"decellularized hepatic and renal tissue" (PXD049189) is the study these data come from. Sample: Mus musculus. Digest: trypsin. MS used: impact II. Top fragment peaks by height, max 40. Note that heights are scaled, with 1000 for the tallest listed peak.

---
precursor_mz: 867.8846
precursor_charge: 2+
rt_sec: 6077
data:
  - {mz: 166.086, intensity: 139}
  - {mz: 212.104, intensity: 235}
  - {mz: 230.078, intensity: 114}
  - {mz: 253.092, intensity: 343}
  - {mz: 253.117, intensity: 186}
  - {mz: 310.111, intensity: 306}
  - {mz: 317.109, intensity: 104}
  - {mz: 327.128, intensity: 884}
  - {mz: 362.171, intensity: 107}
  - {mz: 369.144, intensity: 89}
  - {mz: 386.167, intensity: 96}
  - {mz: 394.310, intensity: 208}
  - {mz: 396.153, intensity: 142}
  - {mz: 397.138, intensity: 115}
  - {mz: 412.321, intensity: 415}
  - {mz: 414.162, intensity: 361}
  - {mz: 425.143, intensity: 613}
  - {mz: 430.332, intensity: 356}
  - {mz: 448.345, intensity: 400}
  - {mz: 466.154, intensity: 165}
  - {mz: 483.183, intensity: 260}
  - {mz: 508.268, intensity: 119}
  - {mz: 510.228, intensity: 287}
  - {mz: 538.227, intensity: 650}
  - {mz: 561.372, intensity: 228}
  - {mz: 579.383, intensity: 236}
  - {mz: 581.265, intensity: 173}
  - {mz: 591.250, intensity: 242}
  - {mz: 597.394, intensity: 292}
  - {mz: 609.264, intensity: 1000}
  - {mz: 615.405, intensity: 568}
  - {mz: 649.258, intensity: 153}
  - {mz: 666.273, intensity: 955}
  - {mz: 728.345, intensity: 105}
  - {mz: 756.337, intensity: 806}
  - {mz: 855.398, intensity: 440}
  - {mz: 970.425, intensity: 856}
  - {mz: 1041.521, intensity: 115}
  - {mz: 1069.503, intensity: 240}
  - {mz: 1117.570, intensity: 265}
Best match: DHGDLAFVDVPNDSSF [confident]
Modified residues: none
Explained intensity: 69%
Backbone bonds with an ion: 11 of 15
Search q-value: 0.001
Cleavage: one end was not made by the enzyme
What each peak is:
| m/z | ion |
|---|---|
| 166.086 | y1 |
| 212.104 | internal PN |
| 230.078 | internal ND |
| 253.092 | b2 |
| 253.117 | y2 |
| 310.111 | b3 |
| 317.109 | internal NDS |
| 327.128 | internal PND |
| 362.171 | internal FVD |
| 414.162 | internal PNDS |
| 425.143 | b4 |
| 510.228 | a5 |
| 538.227 | b5 |
| 581.265 | a6 |
| 591.250 | b6-H2O |
| 609.264 | b6 |
| 649.258 | y6-NH3 |
| 666.273 | y6 |
| 756.337 | b7 |
| 855.398 | b8 |
| 970.425 | b9 |
| 1069.503 | b10 |